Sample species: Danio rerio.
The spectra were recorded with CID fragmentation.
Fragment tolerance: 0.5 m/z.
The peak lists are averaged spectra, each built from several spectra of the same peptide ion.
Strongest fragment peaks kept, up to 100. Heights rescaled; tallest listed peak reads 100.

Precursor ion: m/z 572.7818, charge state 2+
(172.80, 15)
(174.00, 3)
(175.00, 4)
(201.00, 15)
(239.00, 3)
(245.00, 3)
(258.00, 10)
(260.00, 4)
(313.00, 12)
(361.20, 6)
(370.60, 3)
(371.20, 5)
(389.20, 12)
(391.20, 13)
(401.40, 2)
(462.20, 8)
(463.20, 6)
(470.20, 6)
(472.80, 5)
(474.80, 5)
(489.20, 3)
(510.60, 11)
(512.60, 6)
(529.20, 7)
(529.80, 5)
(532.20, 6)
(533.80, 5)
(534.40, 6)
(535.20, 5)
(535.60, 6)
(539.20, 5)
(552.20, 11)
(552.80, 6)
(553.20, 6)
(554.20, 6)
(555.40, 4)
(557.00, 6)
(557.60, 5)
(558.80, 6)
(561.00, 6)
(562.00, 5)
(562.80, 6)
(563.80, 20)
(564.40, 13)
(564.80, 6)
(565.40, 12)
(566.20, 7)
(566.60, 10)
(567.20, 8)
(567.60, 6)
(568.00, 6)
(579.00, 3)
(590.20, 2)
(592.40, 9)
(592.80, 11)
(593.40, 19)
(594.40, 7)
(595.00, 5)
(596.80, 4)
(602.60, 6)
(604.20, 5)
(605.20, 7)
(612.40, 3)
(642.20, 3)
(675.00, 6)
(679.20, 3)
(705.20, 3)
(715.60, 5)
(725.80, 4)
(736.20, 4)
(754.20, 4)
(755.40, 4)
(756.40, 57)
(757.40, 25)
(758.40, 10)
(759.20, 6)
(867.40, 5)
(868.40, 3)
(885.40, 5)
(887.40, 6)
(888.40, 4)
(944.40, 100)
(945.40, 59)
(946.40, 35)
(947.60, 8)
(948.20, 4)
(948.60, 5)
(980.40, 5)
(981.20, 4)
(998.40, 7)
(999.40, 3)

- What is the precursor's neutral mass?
  Applying (m/z − 1.00728) × 2 yields 1143.549 Da.

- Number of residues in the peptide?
  10 residues in total.

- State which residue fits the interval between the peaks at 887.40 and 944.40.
  The step is 57.00; glycine (G) has residue mass 57.02 and matches it.

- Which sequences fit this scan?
  SLGMYMAMLK
Estimated confidence: 99%

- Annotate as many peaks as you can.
  201.00 -> b2, 258.00 -> b3, 361.20 -> a4, 371.20 -> b4-H2O, 389.20 -> b4, 391.20 -> y3, 462.20 -> y4, 552.20 -> b5, 563.80 -> parent-H2O++, 593.40 -> y5, 594.40 -> y5 isotope, 736.20 -> b7-H2O, 754.20 -> b7, 756.40 -> y6, 757.40 -> y6 isotope, 867.40 -> b8-H2O, 868.40 -> b8-H2O isotope, 885.40 -> b8, 887.40 -> y7, 888.40 -> y7 isotope, 944.40 -> y8, 945.40 -> y8 isotope, 980.40 -> b9-H2O, 998.40 -> b9, 999.40 -> b9 isotope